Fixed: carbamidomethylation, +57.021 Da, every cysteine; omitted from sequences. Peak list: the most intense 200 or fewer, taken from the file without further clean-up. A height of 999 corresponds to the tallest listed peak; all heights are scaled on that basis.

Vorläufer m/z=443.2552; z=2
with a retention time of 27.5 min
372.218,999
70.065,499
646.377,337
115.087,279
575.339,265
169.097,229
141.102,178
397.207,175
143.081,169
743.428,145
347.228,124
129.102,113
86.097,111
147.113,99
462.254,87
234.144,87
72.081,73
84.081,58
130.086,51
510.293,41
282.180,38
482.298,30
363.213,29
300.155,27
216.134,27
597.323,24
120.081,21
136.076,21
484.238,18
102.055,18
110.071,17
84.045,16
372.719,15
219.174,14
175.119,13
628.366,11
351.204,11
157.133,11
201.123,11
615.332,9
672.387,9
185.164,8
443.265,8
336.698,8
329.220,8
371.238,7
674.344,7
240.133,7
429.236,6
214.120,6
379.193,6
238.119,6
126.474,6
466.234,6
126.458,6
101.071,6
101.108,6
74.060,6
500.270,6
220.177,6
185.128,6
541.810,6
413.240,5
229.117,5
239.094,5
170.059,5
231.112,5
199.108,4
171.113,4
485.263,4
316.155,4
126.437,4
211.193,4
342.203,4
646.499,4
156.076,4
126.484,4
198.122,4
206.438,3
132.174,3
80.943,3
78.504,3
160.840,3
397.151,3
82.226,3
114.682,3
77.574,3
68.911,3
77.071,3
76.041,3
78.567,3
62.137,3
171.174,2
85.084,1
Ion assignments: y1 +K (147.113); y2 +S (234.144); y3 +L (347.228); y4 +D (462.254); y5 +L (575.339); y6 +A (646.377); y7 +P (743.428); y7^2 (372.218); b2 +AA (143.081); b3 +P (240.133); y1-H2O (129.102); y1-NH3 (130.086); y2-H2O (216.134); y3-H2O (329.220); y6-H2O (628.366); y7-H2O^2 (363.213); a2 (115.087); int AP-CO (141.102); int AL-CO (157.133); int AP (169.097); int AL (185.128); int LS (201.123); int LD (229.117); int PAL (282.180); int ALD (300.155); int LDL (342.203); int PALD (397.207); int ALDL (413.240); int LDLS (429.236); int PALDL (510.293); int PALDLS (597.323); Imm-P (70.065); Imm-K-NH3 (84.081); Imm-L/I (86.097); Imm-K (101.108); Imm-K-NH3 13C (85.084); y7^2 13C (372.719)
Ranked matches:
* AAPALDLSK, 0.99
Modified residues: none
Formula: C39H68N10O13
Mass error: -1.0 ppm
Matched intensity: 90%
Backbone bonds with an ion: 7 of 8
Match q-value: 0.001
Species: Sordaria macrospora
Neutral mass: 884.496 Da
Termini: one end was not made by the enzyme

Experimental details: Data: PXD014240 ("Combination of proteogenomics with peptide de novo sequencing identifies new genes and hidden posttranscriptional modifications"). Derived from Sordaria macrospora. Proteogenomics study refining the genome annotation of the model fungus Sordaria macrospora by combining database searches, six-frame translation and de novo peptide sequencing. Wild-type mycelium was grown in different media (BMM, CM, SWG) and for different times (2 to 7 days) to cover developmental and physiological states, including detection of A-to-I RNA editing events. Conditions of this sample: strain: R19027 (wild type); genotype: wild type; genome: PRJNA391581; material: mycelium; time: 7 days; medium: BMM liquid medium; method: trypsin digestion, pH 8. The peptides come from proteins digested with trypsin.